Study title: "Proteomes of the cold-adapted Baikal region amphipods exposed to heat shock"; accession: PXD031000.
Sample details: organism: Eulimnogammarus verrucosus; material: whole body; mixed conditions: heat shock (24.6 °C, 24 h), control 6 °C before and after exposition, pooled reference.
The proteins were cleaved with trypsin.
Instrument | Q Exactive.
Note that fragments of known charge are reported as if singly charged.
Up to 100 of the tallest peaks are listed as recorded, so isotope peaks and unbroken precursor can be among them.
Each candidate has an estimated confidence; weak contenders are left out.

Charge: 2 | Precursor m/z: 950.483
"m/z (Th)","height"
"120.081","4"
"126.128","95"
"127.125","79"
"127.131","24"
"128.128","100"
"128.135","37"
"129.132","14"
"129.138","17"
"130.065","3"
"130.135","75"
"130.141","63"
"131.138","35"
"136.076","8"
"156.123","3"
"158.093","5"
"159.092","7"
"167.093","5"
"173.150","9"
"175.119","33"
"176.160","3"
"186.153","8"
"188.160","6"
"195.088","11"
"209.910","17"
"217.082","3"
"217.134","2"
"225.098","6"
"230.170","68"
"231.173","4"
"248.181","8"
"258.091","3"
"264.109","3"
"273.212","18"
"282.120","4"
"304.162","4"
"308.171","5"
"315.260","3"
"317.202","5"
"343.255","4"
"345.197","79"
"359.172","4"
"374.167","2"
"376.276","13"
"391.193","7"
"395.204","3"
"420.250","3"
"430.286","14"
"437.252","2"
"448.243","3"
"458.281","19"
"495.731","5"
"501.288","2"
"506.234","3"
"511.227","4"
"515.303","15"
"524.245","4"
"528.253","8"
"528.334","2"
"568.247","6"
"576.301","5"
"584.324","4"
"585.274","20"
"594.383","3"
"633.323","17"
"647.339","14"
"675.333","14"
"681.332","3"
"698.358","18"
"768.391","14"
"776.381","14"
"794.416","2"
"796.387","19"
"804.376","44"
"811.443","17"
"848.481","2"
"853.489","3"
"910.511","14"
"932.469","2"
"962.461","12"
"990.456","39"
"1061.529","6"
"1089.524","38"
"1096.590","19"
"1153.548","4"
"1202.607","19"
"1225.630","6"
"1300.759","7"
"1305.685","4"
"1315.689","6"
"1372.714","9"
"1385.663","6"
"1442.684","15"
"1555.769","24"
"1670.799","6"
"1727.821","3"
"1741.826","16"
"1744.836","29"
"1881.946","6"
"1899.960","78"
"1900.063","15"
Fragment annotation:
| m/z | ion |
|---|---|
| 175.12 | y1 +R |
| 304.16 | y2 +E |
| 391.19 | y3 +S |
| 528.25 | y4 +H |
| 585.27 | y5 +G |
| 698.36 | y6 +L |
| 811.44 | y7 +I |
| 910.51 | y8 +V |
| 1096.59 | y9 +W |
| 1225.63 | y10 +E |
| 1385.66 | y11 +C(+57.02) |
| 1442.68 | y12 +G |
| 1555.77 | y13 +L |
| 345.20 | b1 +(+229.16)-D |
| 458.28 | b2 +L |
| 515.30 | b3 +G |
| 675.33 | b4 +C(+57.02) |
| 804.38 | b5 +E |
| 990.46 | b6 +W |
| 1089.52 | b7 +V |
| 1202.61 | b8 +I |
| 1315.69 | b9 +L |
| 1372.71 | b10 +G |
| 158.09 | y1-NH3 |
| 374.17 | y3-NH3 |
| 511.23 | y4-NH3 |
| 568.25 | y5-NH3 |
| 681.33 | y6-NH3 |
| 794.42 | y7-NH3 |
| 317.20 | a1 |
| 430.29 | a2 |
| 647.34 | a4 |
| 776.38 | a5 |
| 962.46 | a6 |
| 1061.53 | a7 |
| 1899.96 | precursor |
| 167.09 | int(GH-CO) |
| 195.09 | int(GH) |
| 217.08 | int(SE) |
| 225.10 | int(HS) |
| 264.11 | int(GHS-H2O) |
| 282.12 | int(GHS) |
| 308.17 | int(LGH) |
| 395.20 | int(LGHS) |
| 159.09 | immonium W |
| 230.17 | intact tag |
| 126.13 | reporter ion |
| 127.13 | reporter ion |
| 127.13 | reporter ion |
| 128.13 | reporter ion |
| 128.14 | reporter ion |
| 129.13 | reporter ion |
| 129.14 | reporter ion |
| 130.14 | reporter ion |
| 130.14 | reporter ion |
| 131.14 | reporter ion |
| 231.17 | intact tag 13C |
Interpretation: (+229.16)-DLGC(+57.02)EWVILGHSER, probability 99%
Chemical formula: C80[13C]4H131N22[15N]O25S; Calculated mass: 1898.9512 Da; Explained intensity: 81%; Cleavages seen: 13 of 13; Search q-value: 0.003; Observed mass: 1898.951 Da; Order taken from the database: none